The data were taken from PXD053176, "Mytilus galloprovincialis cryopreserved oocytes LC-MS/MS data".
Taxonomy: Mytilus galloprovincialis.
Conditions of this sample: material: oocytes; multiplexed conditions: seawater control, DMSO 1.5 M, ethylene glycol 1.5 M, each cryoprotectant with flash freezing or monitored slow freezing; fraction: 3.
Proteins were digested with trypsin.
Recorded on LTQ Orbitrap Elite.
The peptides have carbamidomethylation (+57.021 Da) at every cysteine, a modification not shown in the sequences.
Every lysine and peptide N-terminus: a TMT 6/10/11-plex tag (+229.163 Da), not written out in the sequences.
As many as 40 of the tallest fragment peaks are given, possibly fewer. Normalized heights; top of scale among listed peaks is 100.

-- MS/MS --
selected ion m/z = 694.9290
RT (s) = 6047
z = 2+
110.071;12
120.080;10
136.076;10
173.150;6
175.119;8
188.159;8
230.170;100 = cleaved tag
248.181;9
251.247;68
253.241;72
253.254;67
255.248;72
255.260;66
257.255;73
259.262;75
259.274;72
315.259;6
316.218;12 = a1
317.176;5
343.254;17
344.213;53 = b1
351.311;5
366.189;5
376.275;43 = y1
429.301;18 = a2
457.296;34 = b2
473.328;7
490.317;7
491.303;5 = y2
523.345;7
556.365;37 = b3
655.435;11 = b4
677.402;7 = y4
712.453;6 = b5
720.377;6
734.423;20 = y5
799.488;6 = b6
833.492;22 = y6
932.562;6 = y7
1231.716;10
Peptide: NIVVGSVDK
Assignment confidence: 0.99
Not ruled out: -
Mods: only the fixed ones
Formula: C56[13C]8H111N13[15N]2O18
Precursor mass error: -0.4 ppm
Explained intensity: 35%
Cleavages seen: 8 of 8
From protein: Uncharacterized protein (MGAL_10B060635, A0A8B6GB76)
Location: 336-344
Measured neutral mass: 1387.843 Da